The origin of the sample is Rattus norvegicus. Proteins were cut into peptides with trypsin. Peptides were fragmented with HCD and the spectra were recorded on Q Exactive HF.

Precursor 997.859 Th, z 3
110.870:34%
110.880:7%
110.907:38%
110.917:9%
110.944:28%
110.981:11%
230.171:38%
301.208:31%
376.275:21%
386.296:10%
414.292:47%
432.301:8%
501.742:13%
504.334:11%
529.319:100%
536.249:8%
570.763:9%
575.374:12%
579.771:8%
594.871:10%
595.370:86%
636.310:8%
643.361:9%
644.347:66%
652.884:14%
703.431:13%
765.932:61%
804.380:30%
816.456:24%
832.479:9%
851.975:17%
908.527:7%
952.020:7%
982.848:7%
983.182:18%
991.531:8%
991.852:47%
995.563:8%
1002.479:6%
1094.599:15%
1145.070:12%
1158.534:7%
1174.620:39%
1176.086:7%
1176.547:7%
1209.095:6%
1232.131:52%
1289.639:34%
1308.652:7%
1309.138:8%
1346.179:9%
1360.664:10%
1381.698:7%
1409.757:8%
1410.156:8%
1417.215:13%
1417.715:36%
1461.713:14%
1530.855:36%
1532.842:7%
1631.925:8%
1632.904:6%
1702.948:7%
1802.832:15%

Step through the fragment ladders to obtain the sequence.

Precursor at m/z 997.859 and 3+, hence neutral mass 2990.555 Da.

y-ion series, C-terminus onward, starting at 19.018 (water plus a proton):
y1 376.275: +357.257 = K(+229.16)
y2 504.334: +128.059 = Q
y3 575.374: +71.040 = A
y4 703.431: +128.057 = Q
y5 832.479: +129.048 = E
y? 1530.855: +698.376 = a stretch of undetermined residues
y? 1702.948: +172.093 = maybe A + T; order not shown
From: last y ion; to: whole peptide (MH+); difference: 1288.61 = a stretch of undetermined residues

Beginning at a proton (1.007), read the b ions from the N-terminus:
b1 301.208: +300.201 = A with the terminal +229.16
b2 414.292: +113.084 = L/I
b3 529.319: +115.027 = possibly D
b4 644.347: +115.028 = D
b5 804.380: +160.033 = C(+57.02)
b7 1002.479: +198.099 = maybe P + T; order not shown
b9 1176.547: +174.068 = possibly S + S
b10 1289.639: +113.092 = L/I
b11 1360.664: +71.025 = A
b12 1461.713: +101.049 = T
b? 1802.832: +341.119 = a stretch of undetermined residues

Across the two ladders, b 1802.832 to the complement of y 832.479: 357.26 = K(+229.16)

From these steps alone: (tmt)-AL<115.027>DC(cam)<198.099><174.068>LAT<341.119>K(tmt)EQAQK(tmt). Leu and Ile weigh the same, so both are written L.

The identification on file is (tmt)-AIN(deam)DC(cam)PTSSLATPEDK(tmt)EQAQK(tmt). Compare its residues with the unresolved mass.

115.027: N(deam), 115.027 by calculation
198.099: PT, 198.100 by calculation
174.068: SS, 174.064 by calculation
341.119: PED, 341.122 by calculation
The peptide's calculated mass is 2990.548 Da.

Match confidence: 0.99
Peak annotations:
230.17 whole tag
301.21 b1+
376.28 y1+
386.30 a2+
414.29 b2+
504.33 y2+
529.32 b3+
575.37 y3+
595.37 y6++
644.35 b4+
652.88 y7++
703.43 y4+
765.93 y9++
804.38 b5+
816.46 y10++
832.48 y5+
851.98 y11++
908.53 y12++
991.85 prec-H2O+++
1002.48 b7+
1094.60 y16++
1145.07 b17++
1158.53 b9-H2O+
1174.62 y17++
1176.55 b9+
1209.10 b18++
1232.13 y18++
1289.64 b10+
1308.65 b20++
1346.18 y20++
1360.66 b11+
1461.71 b12+
1530.86 y9+
1702.95 y11+
1802.83 b15+